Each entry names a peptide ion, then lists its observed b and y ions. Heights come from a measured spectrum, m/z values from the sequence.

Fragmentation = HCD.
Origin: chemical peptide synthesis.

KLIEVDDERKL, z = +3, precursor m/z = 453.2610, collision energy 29
558.798(100) "y9(2+)"
615.340(62) "y10(2+)"
273.174(58) "y4(2+)"
330.687(55) "y5(2+)"
502.256(52) "y8(2+)"
775.394(46) "y6"
437.735(37) "y7(2+)"
1003.505(36) "y8"
874.463(35) "y7"
660.367(28) "y5"
545.341(28) "y4"
484.313(27) "b4"
388.201(15) "y6(2+)"
355.270(15) "b3"
208.653(14) "y3(2+)"
416.298(14) "y3"
242.186(12) "b2"
132.102(12) "y1"
813.435(10) "b7"
583.381(9) "b5"
698.408(8) "b6"
613.841(6) "b10(2+)"
549.793(6) "b9(2+)"
260.197(4) "y2"
1116.589(4) "y9"
242.660(1) "b4(2+)"
1098.579(1) "b9"
942.478(1) "b8"
349.708(1) "b6(2+)"

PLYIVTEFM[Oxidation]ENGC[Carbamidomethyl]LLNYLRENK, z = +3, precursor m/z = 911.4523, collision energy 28
374.207(100) "b3"
1123.533(90) "y18(2+)"
1261.606(84) "y20(2+)"
211.144(80) "b2"
1073.998(77) "y17(2+)"
487.292(67) "b4"
1180.075(40) "y19(2+)"
1023.475(32) "y16(2+)"
958.953(30) "y15(2+)"
586.360(22) "b5"
936.490(19) "y7"
546.299(10) "y4"
690.359(9) "y11(2+)"
147.113(7) "y1"

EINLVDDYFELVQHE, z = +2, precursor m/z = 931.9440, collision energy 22
1294.559(100) "y10"
470.261(57) "b4"
1393.627(51) "y11"
357.177(49) "b3"
569.329(39) "b5"
512.246(35) "y4"
901.441(26) "y7"
413.178(22) "y3"
810.881(22) "y13(2+)"
754.373(21) "y6"
625.330(21) "y5"
1179.532(16) "y9"
1064.505(13) "y8"
285.119(12) "y2"
243.134(9) "b2"
1506.711(9) "y12"
1620.754(8) "y13"
962.447(7) "b8"
1351.642(6) "b11"
1109.515(6) "b9"
1238.558(5) "b10"
684.356(5) "b6"
799.383(4) "b7"
1450.710(3) "b12"
858.417(3) "b14(2+)"
867.423(2) "y14(2+)"
753.859(2) "y12(2+)"
697.317(2) "y11(2+)"
1578.769(1) "b13"
148.060(1) "y1"

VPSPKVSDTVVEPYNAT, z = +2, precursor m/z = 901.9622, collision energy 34
1010.552(100) "b10"
1238.663(96) "b12"
565.262(91) "y5"
911.483(62) "b9"
1109.620(52) "b11"
509.308(43) "b5"
608.377(41) "b6"
197.128(33) "b2"
305.146(26) "y3"
810.436(24) "b8"
505.779(23) "b10(2+)"
284.160(20) "b3"
456.245(17) "b9(2+)"
191.103(12) "y2"
695.409(10) "b7"
555.314(8) "b11(2+)"
668.361(7) "b13(2+)"
120.066(7) "y1"
694.304(7) "y6"
468.209(7) "y4"
619.835(7) "b12(2+)"
1498.779(6) "b14"
381.213(5) "b4"
842.433(5) "b16(2+)"

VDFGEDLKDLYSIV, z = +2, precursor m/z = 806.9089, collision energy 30
231.170(100) "y2"
1132.552(87) "b10"
215.103(75) "b2"
1382.647(64) "b12"
776.346(49) "b7"
1295.615(39) "b11"
118.086(39) "y1"
663.262(34) "b6"
748.369(22) "b13(2+)"
837.472(20) "y7"
362.171(18) "b3"
691.827(17) "b12(2+)"
548.235(16) "b5"
904.441(15) "b8"
1065.583(13) "y9"
510.238(10) "b9(2+)"
419.193(10) "b4"
318.202(8) "y3"

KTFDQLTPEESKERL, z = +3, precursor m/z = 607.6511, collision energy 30
494.259(100) "y8(2+)"
987.511(78) "y8"
733.388(27) "b6"
834.436(27) "b7"
620.304(26) "b5"
761.415(21) "y6"
846.926(20) "y14(2+)"
632.373(19) "y5"
796.402(17) "y13(2+)"
417.721(17) "b7(2+)"
544.783(16) "y9(2+)"
316.690(13) "y5(2+)"
890.458(11) "y7"
1088.558(11) "y9"
492.245(10) "b4"
665.354(9) "y11(2+)"
417.246(9) "y3"
722.868(8) "y12(2+)"
230.150(7) "b2"
310.656(5) "b5(2+)"
381.211(5) "y6(2+)"
288.203(4) "y2"
545.341(4) "y4"
601.325(4) "y10(2+)"
367.198(3) "b6(2+)"
445.733(3) "y7(2+)"
1201.642(3) "y10"
1060.531(2) "b9"
377.218(2) "b3"
273.174(2) "y4(2+)"
1189.573(2) "b10"
132.102(1) "y1"
1444.728(1) "y12"

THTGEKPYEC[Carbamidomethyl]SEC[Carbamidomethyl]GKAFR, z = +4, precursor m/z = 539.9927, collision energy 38
239.114(100) "b2"
738.372(53) "y6"
393.224(51) "y3"
578.341(44) "y5"
175.119(41) "y1"
752.321(41) "y12(2+)"
954.446(34) "y8"
1114.477(25) "y9"
703.795(23) "y11(2+)"
369.689(23) "y6(2+)"
867.414(22) "y7"
622.263(20) "y10(2+)"
1243.519(20) "y10"
557.742(19) "y9(2+)"
322.187(16) "y2"
521.319(13) "y4"
340.162(11) "b3"
501.883(10) "y12(3+)"
289.674(7) "y5(2+)"
477.727(7) "y8(2+)"
397.183(6) "b4"
640.286(5) "y16(3+)"
816.369(5) "y13(2+)"

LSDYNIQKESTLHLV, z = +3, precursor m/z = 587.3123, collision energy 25
823.923(100) "y14(2+)"
780.407(69) "y13(2+)"
201.123(20) "b2"
722.893(16) "y12(2+)"
765.383(12) "b13(2+)"
641.362(7) "y11(2+)"
368.229(5) "y3"
798.436(5) "y7"
669.393(5) "y6"
463.769(4) "y8(2+)"
584.340(3) "y10(2+)"
316.150(3) "b3"
231.170(3) "y2"
593.257(3) "b5"
926.531(2) "y8"
527.798(2) "y9(2+)"
582.361(2) "y5"
1054.589(2) "y9"
546.272(2) "b9(2+)"
481.313(1) "y4"
706.341(1) "b6"
834.399(1) "b7"
1279.616(1) "b11"
589.788(1) "b10(2+)"
479.214(1) "b4"
118.086(1) "y1"
821.925(1) "b14(2+)"
1167.673(1) "y10"
481.751(1) "b8(2+)"
335.200(1) "y6(2+)"
1392.701(1) "b12"